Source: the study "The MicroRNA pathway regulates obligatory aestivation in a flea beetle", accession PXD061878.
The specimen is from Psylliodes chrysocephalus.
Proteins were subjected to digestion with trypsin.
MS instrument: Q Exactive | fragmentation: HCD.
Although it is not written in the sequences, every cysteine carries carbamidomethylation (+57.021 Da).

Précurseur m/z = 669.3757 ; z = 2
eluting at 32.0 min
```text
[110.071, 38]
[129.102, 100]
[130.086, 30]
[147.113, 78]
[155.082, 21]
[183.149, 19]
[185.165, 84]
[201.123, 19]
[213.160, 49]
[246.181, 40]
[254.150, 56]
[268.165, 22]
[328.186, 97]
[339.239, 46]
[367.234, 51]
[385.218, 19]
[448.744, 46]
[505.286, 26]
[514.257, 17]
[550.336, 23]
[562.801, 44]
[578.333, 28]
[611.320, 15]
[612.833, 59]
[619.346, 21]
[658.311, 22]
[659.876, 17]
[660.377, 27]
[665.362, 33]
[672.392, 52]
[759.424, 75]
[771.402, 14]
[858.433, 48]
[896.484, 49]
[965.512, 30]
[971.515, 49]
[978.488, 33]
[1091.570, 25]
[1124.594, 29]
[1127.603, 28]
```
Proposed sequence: LPGVISISADTHK - 99%
Mods: none
Chemical formula: C59H100N16O19
Mass error: +1.3 ppm
Matched intensity: 45%
Cleavages seen: 9 of 12
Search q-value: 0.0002
Source protein: sphinganine-1-phosphate aldolase (PSYICH_LOCUS7187, A0A9P0CQL3)
Location: 331-343
Precursor neutral mass: 1336.737 Da
Marked peaks: 147.113 y1 | 385.218 y3 | 658.311 y6 | 771.402 y7 | 858.433 y8 | 971.515 y9 | 1127.603 y11 | 612.833 y12 2+ | 268.165 b3 | 367.234 b4 | 129.102 y1-H2O | 130.086 y1-NH3 | 183.149 a2 | 339.239 a4 | 660.377 prec-H2O 2+ | 254.150 internal-PGV | 110.071 imm H
Probable second peptide in the scan: VIDLHSPSEIVK, 2+, precursor 668.88. Ions: 213.160 b2 | 246.181 y2 | 328.186 b3 | 578.333 b5 | 665.362 b6 | 672.392 y6 | 759.424 y7 | 896.484 y8 | 978.488 b9 | 1091.570 b10 | 1124.594 y10